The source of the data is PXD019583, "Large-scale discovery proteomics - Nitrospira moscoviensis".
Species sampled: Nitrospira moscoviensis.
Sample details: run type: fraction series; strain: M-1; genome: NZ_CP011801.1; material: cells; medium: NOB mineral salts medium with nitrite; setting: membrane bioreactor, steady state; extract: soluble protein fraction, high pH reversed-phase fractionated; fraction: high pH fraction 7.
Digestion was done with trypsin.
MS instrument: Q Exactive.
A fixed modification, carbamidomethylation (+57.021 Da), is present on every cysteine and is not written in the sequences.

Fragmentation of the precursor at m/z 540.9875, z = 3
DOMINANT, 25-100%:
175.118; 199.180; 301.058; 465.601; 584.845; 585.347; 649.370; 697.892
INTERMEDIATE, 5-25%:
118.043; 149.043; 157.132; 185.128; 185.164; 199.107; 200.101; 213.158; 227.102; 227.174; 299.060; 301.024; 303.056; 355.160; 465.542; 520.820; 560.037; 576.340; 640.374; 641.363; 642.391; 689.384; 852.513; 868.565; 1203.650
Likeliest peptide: LIPEQQVGVNIVRR
How sure: probable, 90%
Runners-up: nothing close
Chemical formula: C71H125N23O20; Calculated monoisotopic mass: 1619.9471 Da; Error: -4.0 ppm; Explained intensity: 72%; Cleavages seen: 5 of 13; Source protein: Chaperonin GroEL (groEL, A0A0K2G9S5); Residues: 430-443; Observed mass: 1619.941 Da; Order not fixed by the main ion series: Q6-R13
Matched peaks: y_1 (175.118), y_9^2 (520.820), y_10^2 (584.845), y_11^2 (649.370), y_12^2 (697.892), y_12^3 (465.601), b_2 (227.174), y_10-NH3^2 (576.340), y_12-NH3^2 (689.384), a_2 (199.180), int(IV-CO) (185.164), int(PE-CO) (199.107), int(IV) (213.158), int(PE) (227.102), int(PEQ) (355.160), y_10^2 M+1 (585.347)